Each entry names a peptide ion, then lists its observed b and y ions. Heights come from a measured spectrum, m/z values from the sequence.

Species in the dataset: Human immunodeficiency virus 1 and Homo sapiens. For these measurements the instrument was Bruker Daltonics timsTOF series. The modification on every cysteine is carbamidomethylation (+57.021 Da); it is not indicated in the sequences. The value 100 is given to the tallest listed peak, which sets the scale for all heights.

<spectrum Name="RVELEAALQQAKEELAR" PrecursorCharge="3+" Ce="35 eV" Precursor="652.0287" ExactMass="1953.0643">
<mz_values>246.156 314.177 349.695 359.240 373.214 385.214 385.219 408.732 441.756 472.762 488.283 498.303 536.791 593.333 605.333 617.325 627.346 664.370 698.383 733.902 745.420 769.420 798.423 816.457 854.965 882.504 890.484 944.516 1010.563 1072.575 1138.621 1209.659</mz_values>
<intensity_values>45 37 28 39 33 42 37 28 26 32 76 74 31 45 81 97 50 40 36 24 50 100 42 82 22 87 33 68 45 55 26 21</intensity_values>
<annotation>"y2" "b5++" "b6++" "y3" "y6++" "b7++" "b3" "y7++" "b8++" "y8++" "y4" "b4" "y9++" "y10++" "b11++" "y5" "b5" "y12++" "b6" "b13++" "y6" "b7" "b14++" "y7" "b15++" "b8" "b16++" "y8" "b9" "y9" "b10" "b11"</annotation>
</spectrum>

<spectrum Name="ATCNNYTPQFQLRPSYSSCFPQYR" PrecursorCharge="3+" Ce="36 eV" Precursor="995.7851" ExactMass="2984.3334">
<mz_values>333.123 447.166 561.209 563.294 696.306 710.362 724.272 774.357 797.875 825.320 830.899 894.928 968.462 971.449 1081.018 1131.542 1197.499 1213.073 1270.095</mz_values>
<intensity_values>36 71 61 100 65 38 65 51 70 40 42 43 45 44 73 45 40 60 65</intensity_values>
<annotation>"b3" "b4" "b5" "y4" "y11++" "y5" "b6" "y12++" "b13++" "b7" "y13++" "y14++" "y15++" "b16++" "y17++" "y18++" "b10" "y19++" "y20++"</annotation>
</spectrum>

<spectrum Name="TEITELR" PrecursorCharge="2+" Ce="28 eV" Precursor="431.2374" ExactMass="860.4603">
<mz_values>231.098 288.203 344.182 417.246 518.293 631.377 760.420</mz_values>
<intensity_values>40 40 48 31 100 84 51</intensity_values>
<annotation>"b2" "y2" "b3" "y3" "y4" "y5" "y6"</annotation>
</spectrum>

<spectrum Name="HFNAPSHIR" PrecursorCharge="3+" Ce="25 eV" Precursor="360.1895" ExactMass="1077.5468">
<mz_values>285.135 288.203 305.177 399.178 425.262 470.215 512.294 609.347 680.384 794.427</mz_values>
<intensity_values>61 99 68 60 100 55 29 48 64 54</intensity_values>
<annotation>"b2" "y2" "y5++" "b3" "y3" "b4" "y4" "y5" "y6" "y7"</annotation>
</spectrum>

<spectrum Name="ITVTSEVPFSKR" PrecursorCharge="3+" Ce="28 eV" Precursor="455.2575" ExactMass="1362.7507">
<mz_values>269.161 314.207 317.687 390.246 475.259 502.287 525.783 537.314 575.317 595.327 634.367 733.436 862.478 949.510 1050.558</mz_values>
<intensity_values>43 100 60 25 58 62 34 48 42 42 76 52 62 83 31</intensity_values>
<annotation>"y4++" "b3" "y5++" "y3" "y8++" "b5" "y9++" "y4" "y10++" "b11++" "y5" "y6" "y7" "y8" "y9"</annotation>
</spectrum>

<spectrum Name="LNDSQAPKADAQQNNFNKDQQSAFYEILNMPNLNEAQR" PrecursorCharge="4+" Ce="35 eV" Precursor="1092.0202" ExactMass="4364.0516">
<mz_values>303.178 374.215 463.241 471.244 503.257 536.764 593.785 617.300 650.327 706.869 730.384 844.427 871.908 928.930 941.480 1040.501 1072.520 1111.538 1133.550 1186.563 1299.647 1331.118 1477.171 1533.713 1590.255 1647.276</mz_values>
<intensity_values>18 31 12 29 18 29 23 18 22 15 23 18 25 18 100 12 19 17 13 24 27 16 21 37 11 31</intensity_values>
<annotation>"y2" "y3" "b9++" "y8++" "y4" "y9++" "y10++" "y5" "y11++" "y12++" "y6" "y7" "b16++" "b17++" "y8" "b10" "y9" "b11" "y19++" "y10" "y11" "b24++" "b26++" "b27++" "b28++" "b29++"</annotation>
</spectrum>

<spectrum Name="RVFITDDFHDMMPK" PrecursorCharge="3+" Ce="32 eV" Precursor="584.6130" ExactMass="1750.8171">
<mz_values>244.166 375.206 379.670 403.245 453.204 506.247 510.717 516.329 566.283 617.377 618.755 621.273 623.796 675.297 689.316 732.404 748.831 754.837 758.332 847.431 994.499 1135.455 1236.502</mz_values>
<intensity_values>14 17 19 38 70 44 28 30 58 23 42 37 100 13 32 31 22 17 29 59 23 21 13</intensity_values>
<annotation>"y2" "y3" "y6++" "b3" "y7++" "y4" "y8++" "b4" "b9++" "b5" "y10++" "y5" "b10++" "y11++" "b11++" "b6" "y12++" "b12++" "y6" "b7" "b8" "y9" "y10"</annotation>
</spectrum>

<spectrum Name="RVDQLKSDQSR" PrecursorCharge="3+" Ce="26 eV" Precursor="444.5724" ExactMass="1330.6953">
<mz_values>262.151 360.685 371.204 390.210 414.240 417.227 471.754 499.262 505.237 538.770 588.304 592.269 612.346 720.363 740.441 1076.533</mz_values>
<intensity_values>22 41 60 30 72 36 31 100 42 44 37 65 41 40 16 18</intensity_values>
<annotation>"y2" "y6++" "b3" "y3" "b7++" "y7++" "b8++" "b4" "y4" "y9++" "y10++" "y5" "b5" "y6" "b6" "y9"</annotation>
</spectrum>

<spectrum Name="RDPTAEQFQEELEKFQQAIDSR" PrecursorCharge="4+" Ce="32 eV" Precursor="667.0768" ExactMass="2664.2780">
<mz_values>272.135 377.178 470.236 473.225 490.262 541.273 546.793 561.299 601.775 611.315 667.857 670.315 689.358 732.378 796.899 798.374 817.416 860.929 924.942 934.463 945.442 964.485</mz_values>
<intensity_values>34 34 40 58 31 92 29 77 40 68 50 28 39 39 100 35 30 72 34 44 50 50</intensity_values>
<annotation>"b2" "y3" "b4" "b8++" "y4" "b5" "y9++" "y5" "b10++" "y10++" "y11++" "b6" "y6" "y12++" "y13++" "b7" "y7" "y14++" "b15++" "y15++" "b8" "y8"</annotation>
</spectrum>

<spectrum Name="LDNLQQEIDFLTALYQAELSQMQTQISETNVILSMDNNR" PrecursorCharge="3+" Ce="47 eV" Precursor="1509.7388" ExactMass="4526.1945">
<mz_values>289.162 343.161 403.205 456.245 518.232 584.304 649.272 712.362 736.304 803.399 841.405 849.388 867.428 917.952 954.489 962.472 981.981 1047.501 1061.541 1069.516 1111.531 1155.047 1175.584 1211.589 1216.584 1276.110 1276.631 1311.629 1329.668 1375.658 1405.674 1430.716 1457.189 1492.706 1501.753 1513.732 1549.250 1599.774 1605.790 1614.837 1656.316</mz_values>
<intensity_values>18 24 17 9 41 32 25 17 100 17 19 48 12 19 24 37 24 14 11 18 17 33 24 16 45 18 21 22 24 10 11 12 33 24 13 24 17 14 9 31 12</intensity_values>
<annotation>"y2" "b3" "y3" "b4" "y4" "b5" "y5" "b6" "y6" "y14++" "b7" "y7" "y15++" "y16++" "b8" "y8" "y17++" "y18++" "y9" "b9" "y19++" "y20++" "y10" "y21++" "b10" "y22++" "y11" "y23++" "b11" "y24++" "y12" "b12" "y25++" "y13" "b13" "y26++" "y27++" "y28++" "y14" "b14" "y29++"</annotation>
</spectrum>

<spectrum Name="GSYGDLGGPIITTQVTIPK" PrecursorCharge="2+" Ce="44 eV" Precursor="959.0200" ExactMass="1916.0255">
<mz_values>244.166 365.146 458.297 480.173 557.366 593.257 650.278 685.424 707.299 786.472 887.520 917.436 1000.604 1113.688 1210.741 1267.762 1324.783</mz_values>
<intensity_values>68 33 71 100 31 50 58 32 77 37 77 39 32 36 39 52 36</intensity_values>
<annotation>"y2" "b4" "y4" "b5" "y5" "b6" "b7" "y6" "b8" "y7" "y8" "b10" "y9" "y10" "y11" "y12" "y13"</annotation>
</spectrum>

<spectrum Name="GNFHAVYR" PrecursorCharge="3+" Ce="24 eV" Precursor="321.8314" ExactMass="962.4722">
<mz_values>323.177 338.182 396.711 437.251 508.288 645.347</mz_values>
<intensity_values>30 24 14 29 100 16</intensity_values>
<annotation>"y5++" "y2" "y6++" "y3" "y4" "y5"</annotation>
</spectrum>

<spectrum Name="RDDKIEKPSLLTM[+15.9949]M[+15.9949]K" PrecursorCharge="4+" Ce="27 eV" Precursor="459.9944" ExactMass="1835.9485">
<mz_values>221.095 272.135 294.148 379.196 387.162 428.219 441.184 443.243 476.746 491.769 515.257 535.285 540.793 542.231 591.828 628.341 655.315 757.384 855.431 885.479</mz_values>
<intensity_values>44 52 67 37 50 41 66 63 49 100 90 35 35 44 60 60 47 30 38 29</intensity_values>
<annotation>"y3++" "b2" "y2" "b6++" "b3" "y7++" "y3" "b7++" "y8++" "b8++" "b4" "b9++" "y9++" "y4" "b10++" "b5" "y5" "b6" "y7" "b7"</annotation>
</spectrum>

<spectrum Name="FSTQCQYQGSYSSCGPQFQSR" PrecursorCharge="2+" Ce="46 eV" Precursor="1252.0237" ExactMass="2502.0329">
<mz_values>262.151 390.210 537.278 624.245 762.389 819.411 915.367 979.441 1043.425 1153.505 1316.569 1684.637</mz_values>
<intensity_values>92 96 100 50 65 77 73 85 60 67 73 88</intensity_values>
<annotation>"y2" "y3" "y4" "b5" "y6" "y7" "b7" "y8" "b8" "y10" "y11" "b14"</annotation>
</spectrum>